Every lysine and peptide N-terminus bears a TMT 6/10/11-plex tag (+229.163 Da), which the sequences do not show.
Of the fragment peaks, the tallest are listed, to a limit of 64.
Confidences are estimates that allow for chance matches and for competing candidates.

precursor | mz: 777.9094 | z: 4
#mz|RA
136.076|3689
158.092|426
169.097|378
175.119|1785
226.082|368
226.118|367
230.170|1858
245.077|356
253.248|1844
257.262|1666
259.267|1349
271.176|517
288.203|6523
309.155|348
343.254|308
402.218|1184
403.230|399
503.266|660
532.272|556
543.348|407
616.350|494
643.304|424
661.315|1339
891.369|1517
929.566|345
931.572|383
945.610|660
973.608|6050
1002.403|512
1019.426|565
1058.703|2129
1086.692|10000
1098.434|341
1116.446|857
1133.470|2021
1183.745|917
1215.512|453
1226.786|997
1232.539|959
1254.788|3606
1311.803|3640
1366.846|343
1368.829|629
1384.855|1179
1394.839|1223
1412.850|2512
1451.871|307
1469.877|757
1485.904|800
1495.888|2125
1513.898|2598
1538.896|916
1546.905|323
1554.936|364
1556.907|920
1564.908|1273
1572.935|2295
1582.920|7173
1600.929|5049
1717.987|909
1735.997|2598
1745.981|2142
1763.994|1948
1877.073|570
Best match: GDTIKIPAGTTSYLVNQDDEEDLR
How sure: 50%
Runners-up: GDTIKLPAGTTSYLVNQDDEEDLR (prob. 50%)
The I/L forms fit the peaks equally well.
Ions assigned (first sequence):
| m/z | ion |
|---|---|
| 1086.692 | b6 |
| 1582.920 | b12-H2O |
| 288.203 | y2 |
| 973.608 | b5 |
| 1600.929 | b12 |
| 136.076 | immonium Y |
| 1311.803 | b9 |
| 1254.788 | b8 |
| 1513.898 | b11 |
| 1735.997 | a13 |
| 1412.850 | b10 |
| 1572.935 | a12 |
| 1745.981 | b13-H2O |
| 1058.703 | a6 |
| 1495.888 | b11-H2O |
| 1133.470 | y9 |
| 1763.994 | b13 |
| 230.170 | whole tag |
| 175.119 | y1 |
| 891.369 | y7 |
| 661.315 | y5 |
| 1394.839 | b10-H2O |
| 402.218 | b2 |
| 1384.855 | a10 |
| 1226.786 | a8 |
| 1232.539 | y10 |
| 1183.745 | b7 |
| 1116.446 | y9-NH3 |
| 1485.904 | a11 |
| 945.610 | a5 |
| 503.266 | b3 |
| 1877.073 | b14 |
| 1019.426 | y8 |
| 532.272 | y4 |
| 271.176 | y2-NH3 |
| 1002.403 | y8-NH3 |
| 616.350 | b4 |
| 1215.512 | y10-NH3 |
| 158.092 | y1-NH3 |
| 643.304 | y5-H2O |
| 403.230 | y3 |
| 169.097 | internal PA |
| 226.118 | internal PAG |
| 245.077 | internal DE |

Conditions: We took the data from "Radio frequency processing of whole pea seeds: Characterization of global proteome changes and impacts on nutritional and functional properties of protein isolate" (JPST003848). Species: Lathyrus oleraceus subsp. oleraceus. The sample: material: seed protein isolate. Protein digestion was performed with trypsin. Which instrument? Q Exactive.